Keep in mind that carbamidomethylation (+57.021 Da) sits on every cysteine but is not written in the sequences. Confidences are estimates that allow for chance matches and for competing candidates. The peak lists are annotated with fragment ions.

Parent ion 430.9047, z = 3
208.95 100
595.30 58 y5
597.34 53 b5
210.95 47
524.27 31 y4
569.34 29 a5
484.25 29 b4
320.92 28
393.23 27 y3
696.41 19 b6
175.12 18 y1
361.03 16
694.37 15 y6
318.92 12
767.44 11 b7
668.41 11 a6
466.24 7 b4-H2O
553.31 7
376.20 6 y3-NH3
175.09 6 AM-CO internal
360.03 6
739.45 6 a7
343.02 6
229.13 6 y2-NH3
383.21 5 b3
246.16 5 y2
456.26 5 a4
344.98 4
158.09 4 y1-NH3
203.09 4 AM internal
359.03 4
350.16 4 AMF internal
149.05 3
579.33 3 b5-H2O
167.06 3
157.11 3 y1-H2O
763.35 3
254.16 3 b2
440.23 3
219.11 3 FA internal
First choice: RPETLVAMFAR (prob. 0.99)
Precursor error: +0.7 ppm | Backbone bonds with an ion: 9 of 10 | Species: Chlamydomonas reinhardtii | Order not fixed by the main ion series: R1-P2

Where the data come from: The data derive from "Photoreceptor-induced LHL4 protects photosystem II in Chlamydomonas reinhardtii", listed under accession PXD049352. The sample was taken from Chlamydomonas reinhardtii. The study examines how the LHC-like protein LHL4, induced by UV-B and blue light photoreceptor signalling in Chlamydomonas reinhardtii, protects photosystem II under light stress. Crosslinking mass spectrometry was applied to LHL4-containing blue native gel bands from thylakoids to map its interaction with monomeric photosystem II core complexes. The proteins underwent trypsin digestion. Instrument for these spectra: Orbitrap Exploris 480.